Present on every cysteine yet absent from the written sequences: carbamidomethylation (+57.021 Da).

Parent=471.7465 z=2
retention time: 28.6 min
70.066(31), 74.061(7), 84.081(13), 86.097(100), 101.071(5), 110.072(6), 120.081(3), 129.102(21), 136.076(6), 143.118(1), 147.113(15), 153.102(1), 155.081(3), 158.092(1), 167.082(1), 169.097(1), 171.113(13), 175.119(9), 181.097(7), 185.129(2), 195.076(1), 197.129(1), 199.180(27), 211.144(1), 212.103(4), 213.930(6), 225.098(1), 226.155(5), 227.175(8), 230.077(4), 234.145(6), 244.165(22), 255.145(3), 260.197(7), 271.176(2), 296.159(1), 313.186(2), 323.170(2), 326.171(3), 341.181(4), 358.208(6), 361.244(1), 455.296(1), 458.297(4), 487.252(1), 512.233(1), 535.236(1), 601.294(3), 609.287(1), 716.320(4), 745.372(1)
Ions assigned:
- 147.113: y1 +K
- 244.165: y2 +P
- 358.208: y3 +N
- 487.252: y4 +E
- 601.294: y5 +N
- 716.320: y6 +D
- 227.175: b2 +LL
- 129.102: y1-H2O
- 226.155: y2-H2O
- 341.181: y3-NH3
- 199.180: a2
- 212.103: internal NP
- 230.077: internal DN
- 70.066: imm P
- 84.081: imm K-NH3
- 86.097: imm L/I
Leading candidate: LLDNENPK - confident
Mods: none
Formula: C40H67N11O15
Calculated monoisotopic mass: 941.4818 Da
Precursor error: -3.6 ppm
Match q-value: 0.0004
Protein match: Antiviral protein SKI8 (SKI8, Q02793)
Location: 45-52
Protein's organism: Saccharomyces cerevisiae

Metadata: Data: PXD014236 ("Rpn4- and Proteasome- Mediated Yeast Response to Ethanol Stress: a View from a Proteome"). The sample was sourced from Saccharomyces cerevisiae. The sample: medium: YPD. Cleaved with trypsin. The instrument used was Q Exactive HF.